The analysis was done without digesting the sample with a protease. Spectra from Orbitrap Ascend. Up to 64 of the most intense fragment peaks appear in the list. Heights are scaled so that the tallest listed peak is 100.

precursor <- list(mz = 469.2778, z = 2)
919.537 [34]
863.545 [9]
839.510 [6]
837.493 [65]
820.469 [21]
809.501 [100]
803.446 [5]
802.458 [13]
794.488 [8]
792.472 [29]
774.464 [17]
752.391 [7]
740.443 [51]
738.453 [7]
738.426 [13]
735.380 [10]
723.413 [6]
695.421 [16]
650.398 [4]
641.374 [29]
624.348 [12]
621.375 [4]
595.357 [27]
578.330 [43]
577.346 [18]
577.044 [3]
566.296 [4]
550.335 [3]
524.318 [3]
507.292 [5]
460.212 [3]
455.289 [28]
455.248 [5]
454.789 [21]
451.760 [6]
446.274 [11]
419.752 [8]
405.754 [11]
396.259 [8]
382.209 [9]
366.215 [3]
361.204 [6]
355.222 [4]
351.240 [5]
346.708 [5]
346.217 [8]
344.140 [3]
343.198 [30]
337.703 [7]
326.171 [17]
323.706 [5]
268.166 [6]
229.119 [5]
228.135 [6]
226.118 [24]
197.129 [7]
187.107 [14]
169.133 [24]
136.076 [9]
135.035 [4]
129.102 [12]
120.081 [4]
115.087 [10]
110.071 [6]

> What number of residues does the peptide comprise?
9 residues in total.

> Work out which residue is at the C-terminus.
V, that is, valine.

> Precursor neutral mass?
936.541 Da. Working: subtract the proton mass 1.00728 from the m/z, then multiply by 2.

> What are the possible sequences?
1. QAKPVAPQV: almost certain

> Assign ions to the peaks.
y3+ at 343.198 | y7+ at 738.453 | b5+ at 524.318 | b6+ at 595.357 | b7++ at 346.708 | b8+ at 820.469 | y2-H2O+ at 228.135 | y2-NH3+ at 229.119 | y3-NH3+ at 326.171 | b5-NH3+ at 507.292 | b6-H2O+ at 577.346 | b6-NH3+ at 578.330 | b7-H2O++ at 337.703 | b8-H2O+ at 802.458 | b8-NH3+ at 803.446 | a8+ at 792.472 | int. PVA at 268.166 | int. AKPV at 396.259

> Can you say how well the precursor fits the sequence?
The computed m/z is 469.2769; the error is therefore +1.9 ppm.

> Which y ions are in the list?
y3 and y7.

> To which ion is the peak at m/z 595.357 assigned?
The peak at m/z 595.357 comes from b6+, that is, the first 6 residues (QAKPVA), charge 1+.